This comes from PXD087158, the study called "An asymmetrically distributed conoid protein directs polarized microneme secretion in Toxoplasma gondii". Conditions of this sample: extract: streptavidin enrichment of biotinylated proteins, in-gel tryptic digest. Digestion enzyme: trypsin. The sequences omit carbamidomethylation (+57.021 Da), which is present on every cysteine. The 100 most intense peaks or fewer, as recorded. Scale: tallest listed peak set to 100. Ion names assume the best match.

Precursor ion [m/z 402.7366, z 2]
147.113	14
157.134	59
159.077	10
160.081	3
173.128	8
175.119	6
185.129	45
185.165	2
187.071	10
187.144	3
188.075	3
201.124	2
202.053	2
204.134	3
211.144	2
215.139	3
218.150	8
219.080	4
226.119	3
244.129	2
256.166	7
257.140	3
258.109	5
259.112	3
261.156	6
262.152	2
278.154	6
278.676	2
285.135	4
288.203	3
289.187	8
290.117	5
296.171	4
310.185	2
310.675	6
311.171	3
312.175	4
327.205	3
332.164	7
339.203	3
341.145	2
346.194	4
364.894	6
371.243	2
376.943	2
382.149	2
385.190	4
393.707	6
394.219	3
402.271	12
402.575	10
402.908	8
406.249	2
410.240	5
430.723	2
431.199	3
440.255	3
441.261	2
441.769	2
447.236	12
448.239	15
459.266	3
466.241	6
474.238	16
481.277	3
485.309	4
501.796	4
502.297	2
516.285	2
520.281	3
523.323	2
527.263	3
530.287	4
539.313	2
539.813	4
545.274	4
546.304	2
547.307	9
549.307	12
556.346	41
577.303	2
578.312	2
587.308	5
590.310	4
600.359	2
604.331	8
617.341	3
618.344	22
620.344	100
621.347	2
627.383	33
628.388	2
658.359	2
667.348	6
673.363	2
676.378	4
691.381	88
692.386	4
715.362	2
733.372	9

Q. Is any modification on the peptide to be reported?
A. Yes; oxidation on M4.

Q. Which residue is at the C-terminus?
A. Residue: lysine (K).

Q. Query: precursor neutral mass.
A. 803.459 Da = 2 × (m/z − 1.00728).

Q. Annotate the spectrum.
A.
ion	m/z
y6	620.344
y7	691.381
a2	157.134
b2	185.129
y6-CH4SO	556.346
y7-CH4SO	627.383
y1	147.113
y5	549.307
y3	289.187
y2	218.150
b3	256.166
internal-AM[Oxidation]I	332.164
y6^2	310.675
internal-AAM[Oxidation]	290.117
b4-H2O	385.190
y7^2	346.194
y7 isotope	692.386
internal-AM[Oxidation]	219.080
y5-CH4SO	485.309
parent-NH3^2	394.219
b4-CH4SO	339.203
b6-CH4SO	523.323
y2-NH3	201.124
y6 isotope	621.347
b5	516.285
y6-CH4SO^2	278.676
b7	658.359
y7-CH4SO isotope	628.388

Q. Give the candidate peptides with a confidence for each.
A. LAAM[Oxidation]IAAK, probability 99%